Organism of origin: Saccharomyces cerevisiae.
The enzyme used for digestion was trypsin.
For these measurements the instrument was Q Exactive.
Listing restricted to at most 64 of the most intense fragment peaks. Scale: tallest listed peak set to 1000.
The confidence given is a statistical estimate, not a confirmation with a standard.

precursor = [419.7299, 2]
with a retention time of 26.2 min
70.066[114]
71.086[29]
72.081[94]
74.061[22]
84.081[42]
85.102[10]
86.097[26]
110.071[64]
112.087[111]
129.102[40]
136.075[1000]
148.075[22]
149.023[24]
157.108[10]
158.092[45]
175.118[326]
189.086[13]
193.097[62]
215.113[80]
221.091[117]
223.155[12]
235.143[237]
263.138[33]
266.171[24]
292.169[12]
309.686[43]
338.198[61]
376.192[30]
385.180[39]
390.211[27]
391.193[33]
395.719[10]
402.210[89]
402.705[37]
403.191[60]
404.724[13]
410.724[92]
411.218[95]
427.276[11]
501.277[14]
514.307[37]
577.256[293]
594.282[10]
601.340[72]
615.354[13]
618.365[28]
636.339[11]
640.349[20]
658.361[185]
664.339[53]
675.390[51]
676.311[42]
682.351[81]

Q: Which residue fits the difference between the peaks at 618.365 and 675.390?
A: The distance between the peaks is 57.025, which fits the residue mass of glycine (G), 57.021.

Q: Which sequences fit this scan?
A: YGSSLRR
Assignment confidence: 95%

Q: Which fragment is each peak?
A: Imm-L/I at 86.097 | Imm-R-NH3 at 112.087 | Imm-Y at 136.075 | y1-H2O at 157.108 | y1-NH3 at 158.092 | y1 at 175.118 | a2 at 193.097 | b2 at 221.091 | y4^2 at 266.171 | y5^2 at 309.686 | y6^2 at 338.198 | prec-H2O^2 at 410.724 | prec-NH3^2 at 411.218 | y3-NH3 at 427.276 | y4-NH3 at 514.307 | y5-NH3 at 601.340 | y5 at 618.365 | y6-NH3 at 658.361 | b6 at 664.339 | y6 at 675.390